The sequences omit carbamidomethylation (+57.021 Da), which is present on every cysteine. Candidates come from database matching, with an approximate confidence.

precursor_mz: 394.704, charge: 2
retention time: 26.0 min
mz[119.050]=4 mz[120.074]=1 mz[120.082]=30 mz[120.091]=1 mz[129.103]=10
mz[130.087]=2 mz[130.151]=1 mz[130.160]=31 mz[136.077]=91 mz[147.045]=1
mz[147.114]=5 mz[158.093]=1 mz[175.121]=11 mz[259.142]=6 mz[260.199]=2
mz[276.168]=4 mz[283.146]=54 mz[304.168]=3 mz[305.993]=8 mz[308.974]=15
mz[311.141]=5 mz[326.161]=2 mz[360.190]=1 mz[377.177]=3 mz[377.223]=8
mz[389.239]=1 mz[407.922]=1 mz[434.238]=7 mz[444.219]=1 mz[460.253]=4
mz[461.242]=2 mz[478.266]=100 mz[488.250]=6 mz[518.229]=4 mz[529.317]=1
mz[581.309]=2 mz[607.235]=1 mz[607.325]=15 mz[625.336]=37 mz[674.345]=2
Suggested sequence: YFTTTR, 95%
Chemical formula: C36H53N9O11
Theoretical neutral mass: 787.3865 Da
Intensity explained: 75%
From protein: BTB/POZ domain-containing protein KCTD9 (KCTD9, Q7L273)
Protein positions: 99-104
Precursor neutral mass: 787.393 Da
Residues the ladder does not order: none
Peak assignments:
m/z 478.266: y4
m/z 136.077: Y immonium
m/z 283.146: a2
m/z 625.336: y5
m/z 120.082: F immonium
m/z 607.325: y5-H2O
m/z 175.121: y1
m/z 259.142: y2-NH3
m/z 311.141: b2
m/z 460.253: y4-H2O
m/z 276.168: y2
m/z 304.168: y5-H2O^2
m/z 461.242: y4-NH3
m/z 158.093: y1-NH3
m/z 360.190: y3-NH3

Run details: The sample comes from Homo sapiens. The peptides result from digestion with trypsin. Fragmented by HCD.